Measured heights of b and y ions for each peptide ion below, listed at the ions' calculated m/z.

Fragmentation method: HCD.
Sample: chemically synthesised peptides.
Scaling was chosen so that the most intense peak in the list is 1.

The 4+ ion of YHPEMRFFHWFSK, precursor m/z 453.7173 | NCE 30
147.113|0.20 <y1>; 234.145|0.25 <y2>; 301.130|1.00 <b2>; 352.679|0.05 <y5 2+>;
381.213|0.21 <y3>; 429.215|0.07 <y9 3+>; 472.229|0.01 <y10 3+>; 504.580|0.88 <y11 3+>;
527.225|0.03 <b4>; 550.266|0.07 <y12 3+>; 554.755|0.02 <b8 2+>; 567.293|0.20 <y4>;
623.285|0.06 <b9 2+>; 643.319|0.22 <y9 2+>; 704.352|0.05 <y5>; 707.840|0.26 <y10 2+>;
756.366|0.09 <y11 2+>; 1108.503|0.02 <b8>

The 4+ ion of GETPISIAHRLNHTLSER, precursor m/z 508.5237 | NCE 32
175.119|0.11 <y1>; 187.071|0.42 <b2>; 288.119|0.12 <b3>; 304.162|0.01 <y2>;
371.696|0.03 <y6 2+>; 391.194|0.12 <y3>; 445.241|0.05 <y11 3+>; 482.936|0.05 <y12 3+>;
485.259|0.04 <y8 2+>; 504.278|0.27 <y4>; 511.946|0.31 <y13 3+>; 549.641|0.23 <y14 3+>;
576.644|0.10 <b16 3+>; 581.992|0.57 <y15 3+>; 585.288|0.01 <b6>; 588.330|0.02 <b11 2+>;
605.325|0.12 <y5>; 615.674|0.17 <y16 3+>; 631.839|0.18 <y10 2+>; 667.358|0.33 <y11 2+>;
713.881|0.03 <b13 2+>; 723.900|0.18 <y12 2+>; 742.384|0.02 <y6>; 767.416|1.00 <y13 2+>;
823.958|0.21 <y14 2+>; 872.484|0.02 <y15 2+>; 969.511|0.01 <y8>

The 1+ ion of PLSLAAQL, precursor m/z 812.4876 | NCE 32
211.144|0.33 <b2>; 298.176|1.00 <b3>; 411.260|0.40 <b4>; 482.297|0.69 <b5>;
553.334|0.69 <b6>; 681.393|0.18 <b7>

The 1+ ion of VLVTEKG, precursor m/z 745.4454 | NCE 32
204.134|0.59 <y2>; 213.160|1.00 <b2>; 312.228|0.34 <b3>; 333.177|0.25 <y3>;
413.276|0.22 <b4>; 434.225|0.67 <y4>; 533.293|0.34 <y5>; 542.318|0.11 <b5>;
646.377|0.11 <y6>

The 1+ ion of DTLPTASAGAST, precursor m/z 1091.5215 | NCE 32
207.098|0.11 <y2>; 217.082|0.21 <b2>; 330.166|0.27 <b3>; 493.225|0.23 <y6>;
564.262|0.14 <y7>; 599.304|0.19 <b6>; 665.310|0.04 <y8>; 686.336|0.11 <b7>;
757.373|0.07 <b8>; 762.363|1.00 <y9>; 814.394|0.11 <b9>; 875.447|0.10 <y10>;
885.431|0.07 <b10>

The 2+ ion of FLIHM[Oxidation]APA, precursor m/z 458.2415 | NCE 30
187.108|1.00 <y2>; 258.145|0.04 <y3>; 261.160|0.12 <b2>; 329.673|0.05 <b5 2+>;
365.191|0.08 <b6 2+>; 405.180|0.04 <y4>; 413.718|0.03 <b7 2+>; 511.303|0.06 <b4>;
542.239|0.05 <y5>; 655.323|0.18 <y6>; 658.338|0.14 <b5>; 729.375|0.46 <b6>;
768.407|0.05 <y7>